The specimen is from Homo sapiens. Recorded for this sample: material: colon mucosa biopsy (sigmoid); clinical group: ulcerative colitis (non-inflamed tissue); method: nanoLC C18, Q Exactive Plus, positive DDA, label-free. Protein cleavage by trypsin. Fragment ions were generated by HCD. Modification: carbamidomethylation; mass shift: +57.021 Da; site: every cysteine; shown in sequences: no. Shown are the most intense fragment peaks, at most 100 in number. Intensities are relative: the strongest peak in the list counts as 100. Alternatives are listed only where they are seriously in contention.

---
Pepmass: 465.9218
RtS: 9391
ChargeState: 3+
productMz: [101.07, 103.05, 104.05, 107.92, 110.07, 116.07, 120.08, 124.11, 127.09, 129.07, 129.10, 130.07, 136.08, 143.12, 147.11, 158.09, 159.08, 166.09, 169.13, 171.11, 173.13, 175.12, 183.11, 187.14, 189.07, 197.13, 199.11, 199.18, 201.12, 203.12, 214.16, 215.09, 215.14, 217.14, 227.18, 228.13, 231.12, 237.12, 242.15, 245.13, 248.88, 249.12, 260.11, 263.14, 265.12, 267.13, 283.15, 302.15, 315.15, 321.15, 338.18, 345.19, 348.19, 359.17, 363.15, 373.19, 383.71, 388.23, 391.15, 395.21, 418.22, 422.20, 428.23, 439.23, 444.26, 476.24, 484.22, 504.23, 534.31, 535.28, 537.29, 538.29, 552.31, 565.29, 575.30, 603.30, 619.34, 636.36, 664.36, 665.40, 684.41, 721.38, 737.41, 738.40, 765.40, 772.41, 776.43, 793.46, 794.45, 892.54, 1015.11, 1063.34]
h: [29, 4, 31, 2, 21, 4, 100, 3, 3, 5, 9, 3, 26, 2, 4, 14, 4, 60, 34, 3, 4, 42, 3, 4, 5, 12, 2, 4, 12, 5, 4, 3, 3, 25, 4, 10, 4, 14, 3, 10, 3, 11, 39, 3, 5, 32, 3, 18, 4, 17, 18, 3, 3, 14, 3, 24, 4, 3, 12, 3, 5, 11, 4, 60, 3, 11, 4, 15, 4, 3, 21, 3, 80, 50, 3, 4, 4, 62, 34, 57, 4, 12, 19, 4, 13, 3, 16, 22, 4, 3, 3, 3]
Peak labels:
ion	m/z
y1 +R	175.12
y2 +Y	338.18
y3 +T	439.23
y4 +I	552.31
y5 +I	665.40
y6 +Q	793.46
b2 +IM	245.13
b3 +G	302.15
b4 +A	373.19
b5 +M	504.23
b6 +V	603.30
y1-NH3	158.09
y2-NH3	321.15
y3-NH3	422.20
y4-H2O	534.31
y4-NH3	535.28
y6-NH3	776.43
y6-H2O++	388.23
a2	217.14
a4	345.19
a5	476.24
a6	575.30
int MGA	260.11
int MVQ	359.17
int MGAM	391.15
immonium Q	101.07
immonium M	104.05
immonium Y	136.08
Likeliest peptide: IMGAMVQIITYR [very high]
Cleavages seen: 10 of 11
From protein: Eosinophil peroxidase (EPX, P11678)
Species: Homo sapiens
Neutral mass: 1394.744 Da
Residues whose order the peaks leave open: I1-M2